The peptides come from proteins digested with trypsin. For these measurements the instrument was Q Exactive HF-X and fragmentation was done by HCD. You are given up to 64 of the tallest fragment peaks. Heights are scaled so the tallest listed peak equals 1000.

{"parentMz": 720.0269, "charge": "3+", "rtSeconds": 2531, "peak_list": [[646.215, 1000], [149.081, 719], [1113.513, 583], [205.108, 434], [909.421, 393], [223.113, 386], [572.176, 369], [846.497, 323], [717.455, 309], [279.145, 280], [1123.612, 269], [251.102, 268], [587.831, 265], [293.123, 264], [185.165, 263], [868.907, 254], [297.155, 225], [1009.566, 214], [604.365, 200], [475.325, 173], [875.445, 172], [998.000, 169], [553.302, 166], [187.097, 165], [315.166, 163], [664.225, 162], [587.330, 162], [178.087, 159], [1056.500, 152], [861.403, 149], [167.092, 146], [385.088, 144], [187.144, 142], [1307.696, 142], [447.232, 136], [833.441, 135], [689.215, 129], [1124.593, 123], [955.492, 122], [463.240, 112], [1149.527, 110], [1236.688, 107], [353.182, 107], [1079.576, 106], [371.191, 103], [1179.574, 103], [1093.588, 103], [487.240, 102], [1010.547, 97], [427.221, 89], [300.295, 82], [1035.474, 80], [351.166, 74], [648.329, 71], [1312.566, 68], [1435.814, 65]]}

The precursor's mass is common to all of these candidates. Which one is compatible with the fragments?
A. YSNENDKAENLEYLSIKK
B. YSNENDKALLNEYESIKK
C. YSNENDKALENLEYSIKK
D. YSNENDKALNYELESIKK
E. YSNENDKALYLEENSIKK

Final answer: D, YSNENDKALNYELESIKK.

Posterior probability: 99%
What each peak is:
* 251.102 = b(2)
* 315.166 = int DKA
* 475.325 = y(4)
* 553.302 = y(9)-H2O²⁺
* 587.330 = y(5)-NH3
* 604.365 = y(5)
* 717.455 = y(6)
* 846.497 = y(7)
* 998.000 = y(17)²⁺
* 1009.566 = y(8)
* 1035.474 = b(9)
* 1123.612 = y(9)
* 1149.527 = b(10)
* 1236.688 = y(10)
* 1307.696 = y(11)
* 1312.566 = b(11)
* 1435.814 = y(12)